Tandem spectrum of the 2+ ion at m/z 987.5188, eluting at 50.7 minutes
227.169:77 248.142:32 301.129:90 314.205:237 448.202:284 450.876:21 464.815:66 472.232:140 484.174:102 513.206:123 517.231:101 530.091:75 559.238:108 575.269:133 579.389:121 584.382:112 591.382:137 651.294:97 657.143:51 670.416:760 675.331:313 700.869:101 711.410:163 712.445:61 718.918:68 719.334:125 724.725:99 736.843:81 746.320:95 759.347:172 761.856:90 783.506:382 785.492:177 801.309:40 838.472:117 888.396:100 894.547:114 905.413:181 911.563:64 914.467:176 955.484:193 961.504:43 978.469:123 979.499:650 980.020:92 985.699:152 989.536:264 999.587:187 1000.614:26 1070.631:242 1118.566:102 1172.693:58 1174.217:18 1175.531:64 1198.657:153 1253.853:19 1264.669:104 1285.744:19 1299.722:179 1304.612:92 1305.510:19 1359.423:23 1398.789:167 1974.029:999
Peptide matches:
1. WNFQVTEASQIPEIIAK (0.99)
Molecular formula: C91H140N22O27
Precursor mass error: -1.4 ppm
Intensity explained: 46%
Backbone bonds with an ion: 9 of 16
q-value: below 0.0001
Observed mass: 1973.023 Da
Fragment assignments: 1974.029: parent, 670.416: y6, 783.506: y7, 675.331: b5, 448.202: b3, 314.205: y3-NH3, 905.413: b7, 1299.722: y12, 759.347: b6-NH3, 1398.789: y13, 1198.657: y11, 894.547: y8-NH3, 559.238: b4-NH3, 888.396: b7-NH3, 1304.612: b11, 301.129: b2, 911.563: y8

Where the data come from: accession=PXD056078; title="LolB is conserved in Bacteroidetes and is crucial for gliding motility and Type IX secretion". This sample is of Flavobacterium johnsoniae origin. Digestion: trypsin. Spectra were acquired on timsTOF Pro.